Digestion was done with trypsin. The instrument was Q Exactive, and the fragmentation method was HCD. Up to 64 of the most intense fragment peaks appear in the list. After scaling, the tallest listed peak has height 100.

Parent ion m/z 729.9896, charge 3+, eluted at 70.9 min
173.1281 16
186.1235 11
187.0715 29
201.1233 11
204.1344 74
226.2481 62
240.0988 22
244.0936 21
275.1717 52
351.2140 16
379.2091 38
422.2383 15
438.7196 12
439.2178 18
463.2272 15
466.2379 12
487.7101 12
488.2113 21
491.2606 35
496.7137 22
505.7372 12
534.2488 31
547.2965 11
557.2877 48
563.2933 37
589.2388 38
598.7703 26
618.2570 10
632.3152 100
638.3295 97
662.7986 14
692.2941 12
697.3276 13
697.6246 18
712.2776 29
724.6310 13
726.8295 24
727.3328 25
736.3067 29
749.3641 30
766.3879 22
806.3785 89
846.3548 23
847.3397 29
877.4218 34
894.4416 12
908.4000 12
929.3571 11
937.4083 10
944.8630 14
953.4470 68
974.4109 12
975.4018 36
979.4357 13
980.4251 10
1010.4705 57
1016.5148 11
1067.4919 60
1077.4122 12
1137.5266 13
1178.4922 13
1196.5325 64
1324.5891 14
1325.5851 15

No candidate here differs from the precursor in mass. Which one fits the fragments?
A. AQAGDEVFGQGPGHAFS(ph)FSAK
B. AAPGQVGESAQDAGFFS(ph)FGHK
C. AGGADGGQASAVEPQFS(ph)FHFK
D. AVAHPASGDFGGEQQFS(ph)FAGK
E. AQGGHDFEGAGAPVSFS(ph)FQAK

D (AVAHPASGDFGGEQQFS(ph)FAGK). b and y ions matched in the spectrum: 2 for A, 0 for B, 0 for C, 21 for D and 0 for E.

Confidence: almost certain
Marked peaks: 204.1344 -> y(2) | 275.1717 -> y(3) | 422.2383 -> y(4) | 589.2388 -> y(5) | 736.3067 -> y(6) | 496.7137 -> y(8)++ | 1178.4922 -> y(10) | 618.2570 -> y(11)++ | 379.2091 -> b(4) | 547.2965 -> b(6) | 806.3785 -> b(9) | 953.4470 -> b(10) | 1010.4705 -> b(11) | 505.7372 -> b(11)++ | 1067.4919 -> b(12) | 534.2488 -> b(12)++ | 1196.5325 -> b(13) | 598.7703 -> b(13)++ | 1324.5891 -> b(14) | 662.7986 -> b(14)++ | 726.8295 -> b(15)++ | 186.1235 -> y(2)-H2O | 491.2606 -> y(5)-H3PO4 | 638.3295 -> y(6)-H3PO4 | 766.3879 -> y(7)-H3PO4 | 846.3548 -> y(7)-H2O | 847.3397 -> y(7)-NH3 | 894.4416 -> y(8)-H3PO4 | 974.4109 -> y(8)-H2O | 975.4018 -> y(8)-NH3 | 487.7101 -> y(8)-H2O++ | 1137.5266 -> y(11)-H3PO4 | 908.4000 -> b(18)-H3PO4++ | 351.2140 -> a(4) | 697.3276 -> precursor-H3PO4+++ | 187.0715 -> int GE | 244.0936 -> int GGE | 727.3328 -> b(15)++ M+1 | 1325.5851 -> b(14) M+1